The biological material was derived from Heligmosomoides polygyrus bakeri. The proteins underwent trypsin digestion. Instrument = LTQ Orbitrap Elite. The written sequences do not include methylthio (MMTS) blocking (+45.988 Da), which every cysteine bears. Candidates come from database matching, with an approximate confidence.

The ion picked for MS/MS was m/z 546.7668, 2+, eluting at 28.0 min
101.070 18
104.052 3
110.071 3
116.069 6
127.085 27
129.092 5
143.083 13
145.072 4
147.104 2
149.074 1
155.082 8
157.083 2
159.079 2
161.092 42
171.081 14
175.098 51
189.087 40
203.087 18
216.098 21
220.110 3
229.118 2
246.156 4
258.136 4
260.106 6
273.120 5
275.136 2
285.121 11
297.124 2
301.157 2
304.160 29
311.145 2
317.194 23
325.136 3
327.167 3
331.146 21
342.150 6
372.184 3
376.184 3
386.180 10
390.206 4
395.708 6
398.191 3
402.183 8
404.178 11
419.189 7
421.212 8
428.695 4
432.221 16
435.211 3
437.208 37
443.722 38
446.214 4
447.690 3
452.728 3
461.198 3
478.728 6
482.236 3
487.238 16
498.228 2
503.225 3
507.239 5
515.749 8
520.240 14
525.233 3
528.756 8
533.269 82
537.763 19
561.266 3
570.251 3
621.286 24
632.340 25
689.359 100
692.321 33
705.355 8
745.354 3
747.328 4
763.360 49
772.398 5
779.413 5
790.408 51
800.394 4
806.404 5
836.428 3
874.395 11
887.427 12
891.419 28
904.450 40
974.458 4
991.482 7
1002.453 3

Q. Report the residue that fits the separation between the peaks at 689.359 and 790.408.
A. Difference 101.049, in line with threonine (T) (residue mass 101.048).

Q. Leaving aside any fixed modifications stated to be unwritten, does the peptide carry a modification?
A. Modifications to report: none.

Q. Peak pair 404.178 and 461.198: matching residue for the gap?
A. Observed 57.020, residue mass 57.021, matched to glycine (G).

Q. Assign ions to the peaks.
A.
int. AA	143.08
a2	161.09
b2	189.09
int. NT	216.10
y2	246.16
y5-H2O 2+	258.14
int. NTG	273.12
a3	275.14
b3-H2O	285.12
y3	317.19
a4	376.18
y8 2+	395.71
b4	404.18
y4	432.22
y9-H2O 2+	443.72
y9 2+	452.73
b5	461.20
y10-H2O 2+	487.24
y5	533.27
parent-H2O 2+	537.76
y6	632.34
y7	689.36
y8-H2O	772.40
y8	790.41
y9-NH3	887.43
y9	904.45
y10-NH3	974.46
y10	991.48

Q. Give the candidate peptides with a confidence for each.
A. TSNTGVTDAAR (confidence 99%)

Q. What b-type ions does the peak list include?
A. b2, b4 and b5.